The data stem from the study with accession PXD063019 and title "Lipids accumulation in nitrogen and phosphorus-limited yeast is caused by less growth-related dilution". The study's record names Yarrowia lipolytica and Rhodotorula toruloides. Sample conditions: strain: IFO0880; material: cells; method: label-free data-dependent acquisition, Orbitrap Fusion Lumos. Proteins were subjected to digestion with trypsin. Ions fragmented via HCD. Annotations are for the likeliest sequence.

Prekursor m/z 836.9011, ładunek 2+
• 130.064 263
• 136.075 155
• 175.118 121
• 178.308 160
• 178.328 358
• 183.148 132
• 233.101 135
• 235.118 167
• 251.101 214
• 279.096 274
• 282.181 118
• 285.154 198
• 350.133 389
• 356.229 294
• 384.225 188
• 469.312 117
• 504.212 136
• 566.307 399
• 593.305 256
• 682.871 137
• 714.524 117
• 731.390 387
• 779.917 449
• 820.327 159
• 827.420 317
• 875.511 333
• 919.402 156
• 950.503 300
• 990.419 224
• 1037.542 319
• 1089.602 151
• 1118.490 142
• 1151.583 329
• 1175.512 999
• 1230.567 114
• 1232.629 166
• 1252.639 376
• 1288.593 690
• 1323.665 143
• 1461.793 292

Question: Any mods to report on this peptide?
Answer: No reportable modification.

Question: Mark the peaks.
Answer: 175.118 (y1 +R), 593.305 (y5), 950.503 (y8 +LPF), 1037.542 (y9 +S), 1151.583 (y10 +N), 1252.639 (y11 +T), 1323.665 (y12 +A), 279.096 (b2 +DY), 350.133 (b3 +A), 504.212 (b5-18), 251.101 (a2), 136.075 (imm Y)

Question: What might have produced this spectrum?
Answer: DYAATNSLPFPYASR
Estimated confidence: high, 99%
Competing matches: none in contention

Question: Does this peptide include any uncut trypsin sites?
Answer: It has none.

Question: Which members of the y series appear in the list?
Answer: y1, y5, y8, y9, y10, y11 and y12.

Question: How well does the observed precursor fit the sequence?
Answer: The computed m/z is 836.9019; the error is therefore -1.0 ppm.